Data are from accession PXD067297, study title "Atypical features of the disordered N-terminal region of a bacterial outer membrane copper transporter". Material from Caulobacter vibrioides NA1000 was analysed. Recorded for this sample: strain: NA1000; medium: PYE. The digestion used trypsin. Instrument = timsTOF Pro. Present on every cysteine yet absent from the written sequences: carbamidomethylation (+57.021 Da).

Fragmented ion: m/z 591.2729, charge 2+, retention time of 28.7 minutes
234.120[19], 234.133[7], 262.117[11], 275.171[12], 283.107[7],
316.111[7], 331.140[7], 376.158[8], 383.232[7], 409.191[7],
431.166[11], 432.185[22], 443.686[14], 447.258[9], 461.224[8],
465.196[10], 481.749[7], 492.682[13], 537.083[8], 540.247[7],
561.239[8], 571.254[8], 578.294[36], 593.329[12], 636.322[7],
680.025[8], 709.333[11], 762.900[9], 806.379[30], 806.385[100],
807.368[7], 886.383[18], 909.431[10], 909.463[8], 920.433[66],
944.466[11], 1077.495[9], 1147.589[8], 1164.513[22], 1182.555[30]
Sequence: NFNPMMATAGK
Assignment confidence: confident, 99%
Modified residues: none; Elemental formula: C50H80N14O15S2; Precursor mass error: -4.8 ppm; Cleavages seen: 6 of 10; Protein: Succinyl-CoA:3-ketoacid-coenzyme A transferase subunit A (CCNA_00206, A0A0H3C5D7)
Labelled peaks:
234.120 → a2
262.117 → b2
275.171 → y3
376.158 → b3
447.258 → y5
578.294 → y6
709.333 → y7
806.385 → y8
920.433 → y9